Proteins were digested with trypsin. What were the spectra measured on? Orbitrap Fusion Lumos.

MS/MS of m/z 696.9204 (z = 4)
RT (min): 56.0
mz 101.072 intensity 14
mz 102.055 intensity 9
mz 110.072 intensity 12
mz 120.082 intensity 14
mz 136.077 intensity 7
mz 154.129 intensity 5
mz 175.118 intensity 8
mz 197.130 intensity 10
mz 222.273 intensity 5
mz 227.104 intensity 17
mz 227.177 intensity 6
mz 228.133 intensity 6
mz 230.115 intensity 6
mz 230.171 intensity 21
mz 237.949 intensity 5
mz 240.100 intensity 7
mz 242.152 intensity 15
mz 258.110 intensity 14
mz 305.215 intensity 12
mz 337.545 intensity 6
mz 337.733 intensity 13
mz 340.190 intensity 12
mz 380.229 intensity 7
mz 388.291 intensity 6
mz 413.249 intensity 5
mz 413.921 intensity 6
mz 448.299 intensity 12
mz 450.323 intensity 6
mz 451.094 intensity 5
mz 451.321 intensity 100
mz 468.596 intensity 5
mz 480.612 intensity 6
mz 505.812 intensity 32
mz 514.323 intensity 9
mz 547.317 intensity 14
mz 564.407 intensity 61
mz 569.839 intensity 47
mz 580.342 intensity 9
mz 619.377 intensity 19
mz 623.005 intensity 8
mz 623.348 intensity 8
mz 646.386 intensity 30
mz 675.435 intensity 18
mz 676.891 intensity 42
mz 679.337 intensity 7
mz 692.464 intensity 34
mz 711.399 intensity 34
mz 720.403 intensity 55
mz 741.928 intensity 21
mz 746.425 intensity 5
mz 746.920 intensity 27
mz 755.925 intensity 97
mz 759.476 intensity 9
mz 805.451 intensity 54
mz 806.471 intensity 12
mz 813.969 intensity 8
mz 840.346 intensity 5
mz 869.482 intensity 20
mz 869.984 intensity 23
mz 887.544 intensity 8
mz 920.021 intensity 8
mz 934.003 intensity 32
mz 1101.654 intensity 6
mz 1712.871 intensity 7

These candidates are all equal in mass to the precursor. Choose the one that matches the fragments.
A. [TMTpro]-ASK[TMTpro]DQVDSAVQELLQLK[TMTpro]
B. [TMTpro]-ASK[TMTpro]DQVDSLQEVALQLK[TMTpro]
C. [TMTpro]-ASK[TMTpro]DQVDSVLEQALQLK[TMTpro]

The answer is A. Matches (b and y ions) = 13 for A, 9 for B and 9 for C.

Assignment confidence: fairly confident, 90%
Identified fragments: y1 at 451.321 | y2 at 564.407 | y3 at 692.464 | b3++ at 448.299 | b4++ at 505.812 | b5++ at 569.839 | b6++ at 619.377 | b7++ at 676.891 | b8++ at 720.403 | b9++ at 755.925 | b10++ at 805.451 | b11++ at 869.482 | b12++ at 934.003 | y3-NH3 at 675.435 | b8-H2O++ at 711.399 | b9-H2O++ at 746.920 | internal LL at 227.177 | internal QV at 228.133 | internal QE-CO at 230.115 | internal QE-H2O at 240.100 | internal LQ at 242.152 | internal QE at 258.110 | imm. Q at 101.072 | imm. E at 102.055 | intact tag at 305.215 | b11++ isotope at 869.984